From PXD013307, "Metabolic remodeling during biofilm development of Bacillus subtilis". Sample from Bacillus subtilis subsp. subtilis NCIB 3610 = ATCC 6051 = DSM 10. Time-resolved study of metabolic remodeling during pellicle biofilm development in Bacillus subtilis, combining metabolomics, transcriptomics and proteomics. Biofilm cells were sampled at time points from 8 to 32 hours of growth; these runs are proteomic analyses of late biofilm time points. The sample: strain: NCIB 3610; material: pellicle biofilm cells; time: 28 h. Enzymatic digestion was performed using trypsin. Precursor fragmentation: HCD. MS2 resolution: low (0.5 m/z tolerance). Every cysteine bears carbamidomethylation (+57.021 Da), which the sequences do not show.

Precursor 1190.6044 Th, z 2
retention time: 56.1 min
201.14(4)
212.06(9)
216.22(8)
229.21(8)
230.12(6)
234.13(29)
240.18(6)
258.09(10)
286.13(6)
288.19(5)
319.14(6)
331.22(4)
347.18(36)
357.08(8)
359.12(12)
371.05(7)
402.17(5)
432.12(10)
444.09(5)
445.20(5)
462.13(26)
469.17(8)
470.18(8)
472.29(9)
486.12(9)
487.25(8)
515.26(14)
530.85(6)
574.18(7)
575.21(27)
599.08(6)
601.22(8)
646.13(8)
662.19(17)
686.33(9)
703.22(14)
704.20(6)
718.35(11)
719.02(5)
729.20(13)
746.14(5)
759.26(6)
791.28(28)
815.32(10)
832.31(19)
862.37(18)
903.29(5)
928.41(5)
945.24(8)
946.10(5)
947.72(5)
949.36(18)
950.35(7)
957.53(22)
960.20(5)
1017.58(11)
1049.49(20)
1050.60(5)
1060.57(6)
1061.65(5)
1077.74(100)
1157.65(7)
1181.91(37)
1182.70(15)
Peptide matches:
* RMNIFEASQPNFLEQLDLSK, probability 0.99
Mods: none
Calculated monoisotopic mass: 2379.1893 Da
Precursor mass error: +2.1 ppm
Explained intensity: 49%
Cleavages seen: 14 of 19
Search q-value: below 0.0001
Organism: Bacillus subtilis
Observed mass: 2379.194 Da
Peak identities: 234.13 is y2+; 347.18 is y3+; 462.13 is y4+; 575.21 is y5+; 703.22 is y6+; 832.31 is y7+; 288.19 is b2+; 402.17 is b3+; 515.26 is b4+; 662.19 is b5+; 791.28 is b6+; 862.37 is b7+; 949.36 is b8+; 718.35 is b12++; 1017.58 is b17++; 444.09 is y4-H2O+; 445.20 is y4-NH3+; 686.33 is y6-NH3+; 815.32 is y7-NH3+; 928.41 is y8-NH3+; 1049.49 is a9+; 1181.91 is p-H2O++; 704.20 is y6+ iso1; 950.35 is b8+ iso1